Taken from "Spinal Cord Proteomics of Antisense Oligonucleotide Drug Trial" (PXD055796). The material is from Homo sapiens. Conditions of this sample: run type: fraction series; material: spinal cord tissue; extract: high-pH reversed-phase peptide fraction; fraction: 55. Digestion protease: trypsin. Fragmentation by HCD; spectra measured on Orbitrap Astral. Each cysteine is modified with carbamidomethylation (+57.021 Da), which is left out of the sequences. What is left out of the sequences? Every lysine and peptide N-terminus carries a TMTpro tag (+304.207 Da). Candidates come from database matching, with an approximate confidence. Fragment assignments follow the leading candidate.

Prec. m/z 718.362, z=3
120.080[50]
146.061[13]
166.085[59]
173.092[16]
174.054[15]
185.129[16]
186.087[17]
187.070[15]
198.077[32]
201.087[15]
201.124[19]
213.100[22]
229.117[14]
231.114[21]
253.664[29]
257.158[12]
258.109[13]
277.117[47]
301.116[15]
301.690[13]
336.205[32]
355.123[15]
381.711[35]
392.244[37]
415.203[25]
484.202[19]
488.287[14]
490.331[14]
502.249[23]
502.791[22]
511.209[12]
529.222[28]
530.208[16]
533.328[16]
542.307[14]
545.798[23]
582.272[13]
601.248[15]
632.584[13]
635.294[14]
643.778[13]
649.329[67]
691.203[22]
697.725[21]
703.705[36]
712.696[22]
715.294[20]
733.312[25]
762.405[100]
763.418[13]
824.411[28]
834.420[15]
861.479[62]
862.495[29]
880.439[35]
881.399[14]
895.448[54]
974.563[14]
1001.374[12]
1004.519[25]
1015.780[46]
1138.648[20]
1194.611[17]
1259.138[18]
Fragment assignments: 166.085: y1+ +F; 392.244: b1+ +S; 649.329: b3+ +PC; 762.405: b4+ +I; 861.479: b5+ +V; 974.563: b6+ +L; 277.117: y2-H2O+; 258.109: ADA internal; 120.080: immonium F
Putative peptide: SPCIVLADADLDNAVEF [90%]
PTMs: only the fixed ones
Chemical formula: C88[13C]7H150N20[15N]2O32S
Calculated mass: 2152.0683 Da
Cleavages seen: 6 of 16
Measured neutral mass: 2152.064 Da